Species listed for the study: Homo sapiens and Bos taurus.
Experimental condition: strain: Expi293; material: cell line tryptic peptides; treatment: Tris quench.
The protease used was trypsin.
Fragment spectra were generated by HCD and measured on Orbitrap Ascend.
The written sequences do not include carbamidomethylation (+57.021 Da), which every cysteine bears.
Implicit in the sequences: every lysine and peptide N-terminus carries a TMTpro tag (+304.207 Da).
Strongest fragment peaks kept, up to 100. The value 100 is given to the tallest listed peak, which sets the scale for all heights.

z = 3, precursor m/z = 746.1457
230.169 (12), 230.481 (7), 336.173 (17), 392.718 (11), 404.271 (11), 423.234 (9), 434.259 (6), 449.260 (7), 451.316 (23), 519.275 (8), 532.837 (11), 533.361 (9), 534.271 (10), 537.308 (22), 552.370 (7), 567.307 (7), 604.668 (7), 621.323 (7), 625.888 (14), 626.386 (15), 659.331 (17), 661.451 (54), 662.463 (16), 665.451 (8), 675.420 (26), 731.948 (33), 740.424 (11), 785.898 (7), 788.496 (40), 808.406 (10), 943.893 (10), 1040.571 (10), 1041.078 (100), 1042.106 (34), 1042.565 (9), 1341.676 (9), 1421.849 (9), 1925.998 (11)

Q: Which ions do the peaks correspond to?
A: [(451.316, "y1"), (661.451, "y3"), (434.259, "b1"), (625.888, "b6^2"), (675.420, "b7^2"), (731.948, "b8^2"), (788.496, "b9^2"), (626.386, "b6^2 iso1")]

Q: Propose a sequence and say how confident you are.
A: EALKEAVILPIK (0.99)